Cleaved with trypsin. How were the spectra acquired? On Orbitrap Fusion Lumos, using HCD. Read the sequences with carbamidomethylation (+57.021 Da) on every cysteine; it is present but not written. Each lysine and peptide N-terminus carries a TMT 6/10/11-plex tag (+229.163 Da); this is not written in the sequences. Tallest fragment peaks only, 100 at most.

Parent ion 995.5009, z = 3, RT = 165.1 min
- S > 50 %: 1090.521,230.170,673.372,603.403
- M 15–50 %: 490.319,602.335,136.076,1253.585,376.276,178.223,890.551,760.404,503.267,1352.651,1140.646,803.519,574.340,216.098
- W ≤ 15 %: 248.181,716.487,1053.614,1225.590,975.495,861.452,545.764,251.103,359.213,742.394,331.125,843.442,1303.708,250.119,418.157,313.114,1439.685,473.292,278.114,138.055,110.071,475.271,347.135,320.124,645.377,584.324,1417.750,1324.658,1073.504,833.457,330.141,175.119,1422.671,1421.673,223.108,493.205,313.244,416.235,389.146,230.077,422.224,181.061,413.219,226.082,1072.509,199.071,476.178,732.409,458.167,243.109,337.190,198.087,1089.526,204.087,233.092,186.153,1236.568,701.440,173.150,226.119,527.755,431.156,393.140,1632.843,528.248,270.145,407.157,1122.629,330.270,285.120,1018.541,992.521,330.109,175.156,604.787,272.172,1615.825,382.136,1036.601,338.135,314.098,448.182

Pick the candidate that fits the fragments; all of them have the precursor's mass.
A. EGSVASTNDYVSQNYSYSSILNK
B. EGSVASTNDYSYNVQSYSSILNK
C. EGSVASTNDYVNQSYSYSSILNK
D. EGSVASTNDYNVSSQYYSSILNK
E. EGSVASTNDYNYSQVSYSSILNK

A fits best. b and y ions with a match: 23 for A, 18 for B, 21 for C, 17 for D and 18 for E.

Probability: 0.99
Marked peaks:
1090.52 b9
230.17 cleaved tag
673.37 b5
603.40 y3
490.32 y2
602.34 b4
136.08 immonium Y
1253.59 b10
376.28 y1
890.55 y6
760.40 b6
503.27 b3
1352.65 b11
1140.65 y8
803.52 y5
574.34 a4
216.10 int. TN
716.49 y4
1053.61 y7
1225.59 a10
975.50 b8
861.45 b7
251.10 int. YS
359.21 b1
742.39 b6-H2O
331.13 int. TND
843.44 b7-H2O
1303.71 y9
250.12 int. NY-CO
418.16 int. STND
313.11 int. TND-H2O
1439.69 b12
473.29 y2-NH3
278.11 int. NY
475.27 a3
320.12 int. SYS-H2O
645.38 a5
584.32 b4-H2O
1417.75 y10
1324.66 a11
1073.50 b9-NH3
833.46 a7
330.14 int. SQN
1422.67 b12-NH3
1421.67 b12-H2O
223.11 int. YS-CO
493.21 int. SQNY
416.24 b2
230.08 int. ND
1072.51 b9-H2O
732.41 a6
243.11 int. QN
198.09 int. TN-H2O
233.09 int. YS-H2O
1236.57 b10-NH3
393.14 int. NDY
1632.84 y12
1122.63 y8-H2O
1615.83 y12-NH3
338.14 int. SYS